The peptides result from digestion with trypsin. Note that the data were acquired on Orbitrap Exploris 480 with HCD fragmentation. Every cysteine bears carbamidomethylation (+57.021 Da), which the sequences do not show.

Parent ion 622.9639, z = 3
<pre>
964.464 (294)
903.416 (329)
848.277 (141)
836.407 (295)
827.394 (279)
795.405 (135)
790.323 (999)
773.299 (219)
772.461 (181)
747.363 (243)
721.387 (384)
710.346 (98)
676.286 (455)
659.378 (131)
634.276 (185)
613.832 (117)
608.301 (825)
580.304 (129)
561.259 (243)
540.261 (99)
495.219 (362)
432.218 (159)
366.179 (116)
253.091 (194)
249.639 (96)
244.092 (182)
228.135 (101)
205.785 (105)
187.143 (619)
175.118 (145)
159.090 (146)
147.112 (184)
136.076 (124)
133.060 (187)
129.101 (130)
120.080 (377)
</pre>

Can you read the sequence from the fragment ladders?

The neutral mass of the precursor (m/z 622.9639, 3+) is 1865.870 Da.

Beginning at water plus a proton (19.018), read the y ions from the C-terminus:
y1 175.118: +156.100 = R
y3 432.218: +257.100 = a gap that may be A + W, or C(+57.02) + P, or E + Q (this step gives no order)
y4 561.259: +129.041 = E
y5 676.286: +115.027 = D
y6 790.323: +114.037 = N
y7 903.416: +113.093 = L/I
From the end of the y ladder to the whole peptide (MH+): 963.46 = residues left unassigned

The b series is read from the N-terminus and starts from a proton (1.007):
b2 253.091: +252.084 = a gap that may be D + H (this step gives no order)
b3 366.179: +113.088 = L/I
b4 495.219: +129.040 = E
b5 608.301: +113.082 = L/I
b6 721.387: +113.086 = L/I
b7 836.407: +115.020 = D
b8 964.464: +128.057 = Q

Combined: (252.084 Da)LELLDQLNDE(257.100 Da)R. These steps give only the mass of each gap. L stands for leucine or isoleucine, which have the same mass.

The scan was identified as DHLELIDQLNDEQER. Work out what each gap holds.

DH accounts for the 252.084 gap (calc. 252.086).
QE accounts for the 257.100 gap (calc. 257.101).
The peptide's calculated mass is 1865.876 Da.

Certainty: 99%
What each peak is: 790.323: y6+, 608.301: b5+, 676.286: y5+, 721.387: b6+, 495.219: b4+, 903.416: y7+, 836.407: b7+, 964.464: b8+, 561.259: y4+, 773.299: y6-NH3+, 253.091: b2+, 244.092: internal DQ, 432.218: y3+, 175.118: y1+, 580.304: a5+, 366.179: b3+, 228.135: internal LN